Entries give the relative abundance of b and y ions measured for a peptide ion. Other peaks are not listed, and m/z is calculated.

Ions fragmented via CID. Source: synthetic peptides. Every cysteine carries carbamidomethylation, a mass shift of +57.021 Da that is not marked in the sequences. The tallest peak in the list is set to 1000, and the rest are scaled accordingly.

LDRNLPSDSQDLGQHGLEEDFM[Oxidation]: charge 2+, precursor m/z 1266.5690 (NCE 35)
385.22; 5 "b3"
499.26; 25 "b4"
557.19; 9 "y4"
612.35; 156 "b5"
686.23; 7 "y5"
796.43; 16 "b7"
856.34; 48 "y7"
867.41; 18 "b16²⁺"
911.46; 707 "b8"
912.37; 291 "y16²⁺"
923.96; 48 "b17²⁺"
988.48; 183 "b18²⁺"
993.40; 141 "y8"
998.49; 54 "b9"
1053.00; 116 "b19²⁺"
1110.51; 1000 "b20²⁺"
1121.46; 56 "y9"
1126.55; 118 "b10"
1152.51; 353 "y20²⁺"
1178.48; 115 "y10"
1184.05; 372 "b21²⁺"
1210.03; 41 "y21²⁺"
1241.58; 418 "b11"

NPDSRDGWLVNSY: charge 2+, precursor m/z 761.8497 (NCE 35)
212.10; 1 "b2"
269.11; 70 "y2"
327.13; 31 "b3"
343.15; 6 "b6²⁺"
371.66; 7 "b7²⁺"
383.16; 225 "y3"
414.16; 50 "b4"
482.22; 91 "y4"
521.24; 109 "b9²⁺"
555.27; 13 "y9²⁺"
570.26; 215 "b5"
570.78; 215 "b10²⁺"
595.31; 236 "y5"
598.79; 11 "y10²⁺"
627.80; 174 "b11²⁺"
656.30; 37 "y11²⁺"
671.31; 440 "b12²⁺"
685.29; 108 "b6"
704.83; 198 "y12²⁺"
742.31; 77 "b7"
781.39; 32 "y6"
838.41; 31 "y7"
928.39; 481 "b8"
953.44; 35 "y8"
1041.47; 509 "b9"
1109.54; 28 "y9"
1140.54; 1000 "b10"
1196.57; 122 "y10"
1254.59; 81 "b11"
1311.60; 21 "y11"
1341.62; 7 "b12"
1408.65; 1 "y12"

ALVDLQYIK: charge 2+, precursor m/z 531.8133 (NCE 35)
185.13; 227 "b2"
260.20; 41 "y2"
276.16; 1 "y4²⁺"
284.20; 123 "b3"
399.22; 57 "b4"
423.26; 152 "y3"
439.75; 226 "y7²⁺"
496.29; 32 "y8²⁺"
512.31; 110 "b5"
551.32; 148 "y4"
640.37; 104 "b6"
664.40; 101 "y5"
779.43; 605 "y6"
803.43; 57 "b7"
878.50; 1000 "y7"
916.51; 219 "b8"
991.58; 5 "y8"

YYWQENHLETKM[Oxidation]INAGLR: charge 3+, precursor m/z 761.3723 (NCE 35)
288.20; 2 "y2"
322.20; 4 "y6²⁺"
327.13; 88 "b2"
345.22; 16 "y3"
395.72; 17 "y7²⁺"
416.26; 14 "y4"
459.76; 32 "y8²⁺"
510.29; 190 "y9²⁺"
511.21; 21 "b7²⁺"
513.21; 46 "b3"
530.30; 106 "y5"
567.75; 7 "b8²⁺"
574.81; 43 "y10²⁺"
631.35; 196 "y11²⁺"
632.28; 52 "b9²⁺"
641.27; 66 "b4"
643.39; 135 "y6"
682.80; 9 "b10²⁺"
699.88; 59 "y12²⁺"
746.85; 32 "b11²⁺"
770.31; 11 "b5"
790.42; 167 "y7"
820.36; 18 "b12²⁺"
821.42; 272 "y14²⁺"
876.91; 144 "b13²⁺"
884.36; 13 "b6"
885.45; 316 "y15²⁺"
918.52; 19 "y8"
933.93; 6 "b14²⁺"
978.49; 1000 "y16²⁺"
1019.57; 29 "y9"
1021.42; 34 "b7"
1060.02; 67 "y17²⁺"
1134.50; 33 "b8"
1148.61; 14 "y10"
1261.69; 8 "y11"
1263.54; 83 "b9"
1364.59; 28 "b10"
1492.69; 22 "b11"
1512.80; 1 "y13"
1639.72; 1 "b12"

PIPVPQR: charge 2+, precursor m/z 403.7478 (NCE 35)
175.12; 6 "y1"
211.14; 309 "b2"
298.68; 216 "y5²⁺"
303.18; 1 "y2"
308.20; 7 "b3"
355.22; 8 "y6²⁺"
400.23; 3 "y3"
499.30; 4 "y4"
504.32; 1 "b5"
596.35; 1000 "y5"
632.38; 1 "b6"
709.44; 1 "y6"

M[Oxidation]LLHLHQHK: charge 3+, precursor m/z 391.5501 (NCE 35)
147.11; 134 "y1"
206.62; 9 "y3²⁺"
256.14; 16 "b4²⁺"
261.13; 137 "b2"
275.15; 75 "y4²⁺"
284.17; 48 "y2"
312.68; 110 "b5²⁺"
331.69; 156 "y5²⁺"
374.21; 521 "b3"
381.21; 91 "b6²⁺"
400.22; 145 "y6²⁺"
412.23; 43 "y3"
445.24; 62 "b7²⁺"
456.76; 1000 "y7²⁺"
511.27; 83 "b4"
513.30; 760 "y8²⁺"
513.77; 760 "b8²⁺"
549.29; 87 "y4"
624.35; 17 "b5"
662.37; 18 "y5"
761.41; 6 "b6"
799.43; 10 "y6"
889.47; 20 "b7"

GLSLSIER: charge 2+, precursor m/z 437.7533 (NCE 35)
171.11; 254 "b2"
175.12; 66 "y1"
252.64; 8 "y4²⁺"
258.14; 120 "b3"
304.16; 108 "y2"
309.18; 17 "y5²⁺"
352.70; 490 "y6²⁺"
371.23; 194 "b4"
409.24; 45 "y7²⁺"
417.25; 203 "y3"
458.26; 112 "b5"
504.28; 653 "y4"
571.34; 58 "b6"
617.36; 204 "y5"
700.39; 56 "b7"
704.39; 1000 "y6"
817.48; 1 "y7"

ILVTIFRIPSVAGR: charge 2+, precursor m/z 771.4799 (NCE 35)
227.18; 138 "b2"
232.14; 13 "y2"
303.18; 59 "y3"
326.24; 82 "b3"
350.21; 20 "y7²⁺"
402.25; 56 "y4"
422.28; 19 "b7²⁺"
427.29; 146 "b4"
428.26; 73 "y8²⁺"
489.28; 70 "y5"
501.80; 134 "y9²⁺"
527.34; 143 "b9²⁺"
540.38; 89 "b5"
558.34; 164 "y10²⁺"
586.33; 1000 "y6"
608.86; 110 "y11²⁺"
620.39; 24 "b11²⁺"
658.40; 276 "y12²⁺"
684.42; 69 "b13²⁺"
687.44; 135 "b6"
699.41; 773 "y7"
714.94; 158 "y13²⁺"
843.55; 574 "b7"
855.52; 48 "y8"
956.63; 365 "b8"
1002.58; 130 "y9"
1053.68; 22 "b9"
1115.67; 41 "y10"
1140.71; 80 "b10"
1216.72; 49 "y11"
1239.78; 148 "b11"
1310.82; 106 "b12"
1315.78; 36 "y12"
1367.84; 277 "b13"

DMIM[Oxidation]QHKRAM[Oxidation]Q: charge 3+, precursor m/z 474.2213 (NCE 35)
147.08; 90 "y1"
247.07; 106 "b2"
261.13; 12 "y4²⁺"
294.11; 20 "y2"
325.18; 24 "y5²⁺"
360.16; 29 "b3"
365.15; 14 "y3"
386.66; 41 "b6²⁺"
457.73; 126 "y7²⁺"
507.19; 20 "b4"
521.25; 32 "y4"
528.76; 18 "b8²⁺"
531.25; 563 "y8²⁺"
564.28; 44 "b9²⁺"
587.79; 1000 "y9²⁺"
635.25; 20 "b5"
637.79; 659 "b10²⁺"
649.35; 21 "y5"
653.31; 163 "y10²⁺"
772.31; 9 "b6"
786.40; 6 "y6"
900.41; 6 "b7"
914.46; 4 "y7"
1056.51; 1 "b8"
1061.50; 1 "y8"

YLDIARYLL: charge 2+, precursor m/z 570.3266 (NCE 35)
245.19; 63 "y2"
277.15; 312 "b2"
318.20; 11 "y5²⁺"
366.71; 12 "b6²⁺"
392.18; 209 "b3"
408.25; 42 "y3"
432.25; 8 "y7²⁺"
448.24; 176 "b7²⁺"
504.78; 1000 "b8²⁺"
505.27; 510 "b4"
564.35; 105 "y4"
576.30; 10 "b5"
635.39; 413 "y5"
732.40; 141 "b6"
748.47; 155 "y6"
863.50; 739 "y7"
895.47; 278 "b7"
976.58; 20 "y8"
1008.55; 321 "b8"

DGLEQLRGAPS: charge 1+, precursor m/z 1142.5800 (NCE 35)
415.18; 2 "b4"
487.26; 5 "y5"
543.24; 4 "b5"
600.35; 7 "y6"
656.33; 7 "b6"
728.40; 57 "y7"
812.43; 57 "b7"
857.45; 7 "y8"
869.45; 17 "b8"
940.48; 68 "b9"
970.53; 7 "y9"
1027.55; 1000 "y10"
1037.54; 43 "b10"

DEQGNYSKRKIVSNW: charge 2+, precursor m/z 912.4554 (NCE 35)
319.14; 26 "y2"
373.14; 18 "b3"
406.17; 37 "y3"
430.16; 13 "b4"
505.24; 35 "y4"
544.20; 36 "b5"
559.33; 1 "y9²⁺"
603.80; 59 "b10²⁺"
618.32; 34 "y5"
640.86; 24 "y10²⁺"
660.34; 129 "b11²⁺"
697.88; 36 "y11²⁺"
707.26; 82 "b6"
709.87; 694 "b12²⁺"
726.39; 123 "y12²⁺"
746.42; 101 "y6"
753.39; 290 "b13²⁺"
790.42; 404 "y13²⁺"
794.30; 41 "b7"
810.41; 820 "b14²⁺"
854.94; 1000 "y14²⁺"
902.52; 180 "y7"
922.39; 7 "b8"
1030.62; 84 "y8"
1078.49; 98 "b9"
1117.65; 200 "y9"
1206.59; 154 "b10"
1280.71; 108 "y10"
1319.67; 215 "b11"
1394.75; 25 "y11"
1418.74; 136 "b12"
1451.78; 57 "y12"
1505.77; 11 "b13"
1579.83; 5 "y13"
1708.88; 1 "y14"